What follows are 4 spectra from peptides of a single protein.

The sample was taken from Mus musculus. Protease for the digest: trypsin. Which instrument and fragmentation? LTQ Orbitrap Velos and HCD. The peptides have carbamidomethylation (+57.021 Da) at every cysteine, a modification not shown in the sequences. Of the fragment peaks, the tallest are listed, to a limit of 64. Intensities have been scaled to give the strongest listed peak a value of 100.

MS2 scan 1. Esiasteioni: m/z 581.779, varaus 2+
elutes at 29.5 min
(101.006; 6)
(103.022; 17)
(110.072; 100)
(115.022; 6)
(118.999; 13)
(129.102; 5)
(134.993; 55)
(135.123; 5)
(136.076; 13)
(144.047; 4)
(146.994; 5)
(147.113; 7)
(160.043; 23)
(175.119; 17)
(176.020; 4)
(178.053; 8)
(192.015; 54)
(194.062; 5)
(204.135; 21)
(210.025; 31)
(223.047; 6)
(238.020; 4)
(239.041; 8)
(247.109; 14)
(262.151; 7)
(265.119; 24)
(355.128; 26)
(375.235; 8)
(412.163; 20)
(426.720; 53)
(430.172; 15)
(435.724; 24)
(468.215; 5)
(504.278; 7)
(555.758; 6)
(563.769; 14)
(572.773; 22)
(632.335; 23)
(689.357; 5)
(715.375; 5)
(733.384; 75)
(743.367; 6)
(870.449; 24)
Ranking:
1) EYHTQEISR - almost certain
Fragment annotation:
mz,ion
110.072,H immonium
733.384,y6
426.720,y7-18^2
265.119,a2
870.449,y7
435.724,y7^2
632.335,y5
572.773,prec-18^2
412.163,b3-18
175.119,y1
430.172,b3
136.076,Y immonium
375.235,y3
262.151,y2
504.278,y4
715.375,y6-18

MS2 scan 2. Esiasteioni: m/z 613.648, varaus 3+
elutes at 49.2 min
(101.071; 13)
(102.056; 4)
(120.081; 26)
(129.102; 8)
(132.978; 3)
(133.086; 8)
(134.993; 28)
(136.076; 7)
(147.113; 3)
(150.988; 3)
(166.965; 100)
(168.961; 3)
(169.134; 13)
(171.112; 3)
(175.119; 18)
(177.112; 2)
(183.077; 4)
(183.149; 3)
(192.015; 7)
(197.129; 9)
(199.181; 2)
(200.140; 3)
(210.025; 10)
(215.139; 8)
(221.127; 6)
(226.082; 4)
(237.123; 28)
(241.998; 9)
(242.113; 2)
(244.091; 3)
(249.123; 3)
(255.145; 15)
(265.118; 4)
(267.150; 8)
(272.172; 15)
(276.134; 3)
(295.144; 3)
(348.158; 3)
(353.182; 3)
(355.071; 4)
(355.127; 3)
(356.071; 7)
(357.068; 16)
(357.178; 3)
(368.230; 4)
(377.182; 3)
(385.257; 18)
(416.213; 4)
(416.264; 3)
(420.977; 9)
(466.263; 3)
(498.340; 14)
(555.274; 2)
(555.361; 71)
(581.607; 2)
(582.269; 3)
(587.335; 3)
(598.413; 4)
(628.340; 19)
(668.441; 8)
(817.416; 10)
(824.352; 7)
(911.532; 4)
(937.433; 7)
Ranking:
1) TYTFQGTEENIGILPR - almost certain
Fragment annotation:
mz,ion
555.361,y5
237.123,a2
120.081,F immonium
175.119,y1
385.257,y3
255.145,y2-17
272.172,y2
498.340,y4
101.071,Q immonium
668.441,y6
136.076,Y immonium
368.230,y3-17
911.532,y8
102.056,E immonium
265.118,b2
377.182,int TFQ
357.178,int ENI
348.158,b3-18

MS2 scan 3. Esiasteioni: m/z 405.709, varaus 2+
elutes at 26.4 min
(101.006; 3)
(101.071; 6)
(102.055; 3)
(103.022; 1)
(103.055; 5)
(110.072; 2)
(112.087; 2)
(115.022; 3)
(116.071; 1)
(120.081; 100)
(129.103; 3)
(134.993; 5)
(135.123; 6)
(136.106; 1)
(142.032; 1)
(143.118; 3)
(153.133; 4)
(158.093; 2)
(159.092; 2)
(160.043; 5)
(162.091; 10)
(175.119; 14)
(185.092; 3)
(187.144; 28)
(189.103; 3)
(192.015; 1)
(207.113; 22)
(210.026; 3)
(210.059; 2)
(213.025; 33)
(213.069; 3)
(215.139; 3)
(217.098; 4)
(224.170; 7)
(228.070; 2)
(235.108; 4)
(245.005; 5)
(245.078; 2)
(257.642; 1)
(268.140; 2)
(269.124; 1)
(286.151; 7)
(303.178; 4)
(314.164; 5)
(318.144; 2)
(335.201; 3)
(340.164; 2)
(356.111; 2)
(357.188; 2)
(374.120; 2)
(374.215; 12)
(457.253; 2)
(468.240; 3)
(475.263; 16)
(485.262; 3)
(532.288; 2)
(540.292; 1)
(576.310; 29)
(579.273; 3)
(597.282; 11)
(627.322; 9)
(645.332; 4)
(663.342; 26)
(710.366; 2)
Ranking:
1) FSTTAQR - almost certain
Fragment annotation:
mz,ion
120.081,F immonium
576.310,y5
663.342,y6
207.113,a2
475.263,y4
175.119,y1
374.215,y3
286.151,y2-17
101.071,Q immonium
303.178,y2
235.108,b2
217.098,b2-18
645.332,y6-18
357.188,y3-17
112.087,R-17 immonium
457.253,y4-18
318.144,b3-18
158.093,y1-17

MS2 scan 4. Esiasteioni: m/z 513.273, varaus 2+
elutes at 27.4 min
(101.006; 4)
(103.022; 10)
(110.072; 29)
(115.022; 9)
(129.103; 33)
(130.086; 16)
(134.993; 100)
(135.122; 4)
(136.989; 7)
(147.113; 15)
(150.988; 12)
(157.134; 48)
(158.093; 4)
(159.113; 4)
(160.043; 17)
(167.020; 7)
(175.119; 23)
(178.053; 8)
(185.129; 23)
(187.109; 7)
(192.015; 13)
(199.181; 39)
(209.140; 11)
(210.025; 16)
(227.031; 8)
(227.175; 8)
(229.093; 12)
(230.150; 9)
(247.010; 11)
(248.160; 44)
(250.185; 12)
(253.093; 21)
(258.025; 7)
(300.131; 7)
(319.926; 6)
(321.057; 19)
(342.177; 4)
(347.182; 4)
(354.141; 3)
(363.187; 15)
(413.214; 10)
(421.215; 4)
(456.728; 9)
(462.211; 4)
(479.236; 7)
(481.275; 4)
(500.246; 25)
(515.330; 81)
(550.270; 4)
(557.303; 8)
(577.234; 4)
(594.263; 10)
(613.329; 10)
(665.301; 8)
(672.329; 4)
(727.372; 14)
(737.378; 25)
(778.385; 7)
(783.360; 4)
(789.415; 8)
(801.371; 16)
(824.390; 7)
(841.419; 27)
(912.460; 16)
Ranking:
1) LANNLHDTK - almost certain
Fragment annotation:
mz,ion
157.134,a2
248.160,y2
129.103,y1-18
110.072,H immonium
841.419,y7
500.246,y4
185.129,b2
912.460,y8
130.086,y1-17
147.113,y1
363.187,y3
727.372,y6
413.214,b4
613.329,y5
230.150,y2-18
456.728,y8^2
778.385,b7
300.131,int ANN
479.236,int NNLH
824.390,y7-17
421.215,y7^2
342.177,int NNL
354.141,int HDT

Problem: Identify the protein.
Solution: Kinesin-like protein KIF20B (Kif20b, Q80WE4).